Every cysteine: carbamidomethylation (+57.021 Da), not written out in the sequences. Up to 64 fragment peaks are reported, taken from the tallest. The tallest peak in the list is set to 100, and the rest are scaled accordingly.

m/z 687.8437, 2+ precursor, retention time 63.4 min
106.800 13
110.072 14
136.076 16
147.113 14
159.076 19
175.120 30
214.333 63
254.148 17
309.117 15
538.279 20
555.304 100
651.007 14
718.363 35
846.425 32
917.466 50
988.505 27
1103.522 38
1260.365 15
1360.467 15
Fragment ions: 175.12: y1 +R | 555.30: y4 +PPW | 718.36: y5 +Y | 846.43: y6 +Q | 917.47: y7 +A | 988.51: y8 +A | 1103.52: y9 +D | 159.08: b2 +AS | 538.28: y4-NH3 | 254.15: b3-H2O | 136.08: imm Y
Putative peptide: ASLDAAQYPPWR
Estimated confidence: 0.99
Chemical formula: C63H91N17O18
Calculated monoisotopic mass: 1373.6728 Da
Explained intensity: 70%
Bond coverage: 8 of 11
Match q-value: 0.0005
Source protein: Rod outer segment membrane protein 1 (Rom1, P32958)
Location: 86-97
Protein's organism: Mus musculus

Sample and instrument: Organisms in this study: Bos taurus and Mus musculus. Experimental condition: material: retina serial section; section number: 6. The peptides come from proteins digested with trypsin. Fragmentation: HCD; instrument: Q Exactive HF.